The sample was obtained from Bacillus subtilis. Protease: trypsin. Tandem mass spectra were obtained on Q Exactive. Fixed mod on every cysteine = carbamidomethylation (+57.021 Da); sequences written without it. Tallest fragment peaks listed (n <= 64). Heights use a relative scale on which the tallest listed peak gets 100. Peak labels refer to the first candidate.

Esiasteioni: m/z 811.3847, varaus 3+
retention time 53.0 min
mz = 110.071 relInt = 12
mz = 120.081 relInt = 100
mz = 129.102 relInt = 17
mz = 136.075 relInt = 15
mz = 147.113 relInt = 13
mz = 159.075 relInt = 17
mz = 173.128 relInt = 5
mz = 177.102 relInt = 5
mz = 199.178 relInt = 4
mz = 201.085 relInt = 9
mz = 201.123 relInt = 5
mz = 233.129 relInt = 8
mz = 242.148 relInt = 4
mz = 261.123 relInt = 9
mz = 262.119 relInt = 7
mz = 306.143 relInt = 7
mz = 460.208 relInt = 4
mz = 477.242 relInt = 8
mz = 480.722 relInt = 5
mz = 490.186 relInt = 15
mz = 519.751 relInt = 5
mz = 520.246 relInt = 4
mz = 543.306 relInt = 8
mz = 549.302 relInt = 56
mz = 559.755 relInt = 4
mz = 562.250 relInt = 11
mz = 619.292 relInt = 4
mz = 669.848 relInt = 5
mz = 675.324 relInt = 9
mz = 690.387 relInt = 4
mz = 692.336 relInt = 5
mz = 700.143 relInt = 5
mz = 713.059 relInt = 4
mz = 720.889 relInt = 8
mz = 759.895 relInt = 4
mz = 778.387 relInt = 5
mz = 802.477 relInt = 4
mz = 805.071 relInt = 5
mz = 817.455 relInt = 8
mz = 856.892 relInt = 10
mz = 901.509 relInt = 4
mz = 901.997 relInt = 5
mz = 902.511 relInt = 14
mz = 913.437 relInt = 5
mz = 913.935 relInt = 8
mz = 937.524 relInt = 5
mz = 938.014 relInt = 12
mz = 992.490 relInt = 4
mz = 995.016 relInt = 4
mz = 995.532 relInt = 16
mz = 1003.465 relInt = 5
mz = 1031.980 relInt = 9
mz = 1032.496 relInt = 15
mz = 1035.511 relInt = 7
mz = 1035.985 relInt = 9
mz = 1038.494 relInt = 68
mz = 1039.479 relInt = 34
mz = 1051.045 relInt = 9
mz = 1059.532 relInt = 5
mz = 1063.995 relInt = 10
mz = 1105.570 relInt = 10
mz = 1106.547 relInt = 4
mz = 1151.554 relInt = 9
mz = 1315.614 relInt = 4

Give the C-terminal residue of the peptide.
Lysine, i.e. K.

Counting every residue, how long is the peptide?
Its length is 22 residues.

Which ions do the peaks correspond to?
- y1 +K, 147.113
- y5, 549.302
- y7 +ND, 778.387
- y9 +PY, 1038.494
- y9²⁺, 519.751
- y10 +L, 1151.554
- y15²⁺, 856.892
- y16²⁺ +L, 913.437
- y18²⁺ +PM[Oxidation], 1035.511
- y19²⁺ +G, 1063.995
- b2 +TG, 159.075
- b3 +F, 306.143
- b5 +GP, 460.208
- b11²⁺, 559.755
- y1-H2O, 129.102
- internal-M[Oxidation]L-CO, 233.129
- internal-M[Oxidation]L, 261.123
- internal-GFG, 262.119
- internal-PM[Oxidation]LGGF, 619.292
- immonium H, 110.071
- immonium F, 120.081
- immonium Y, 136.075
- y16²⁺ iso1, 913.935

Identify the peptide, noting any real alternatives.
TGFGPM[Oxidation]LGGFHYLPYNDPSAFK (confident)

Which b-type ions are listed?
b2, b3, b5 and b11.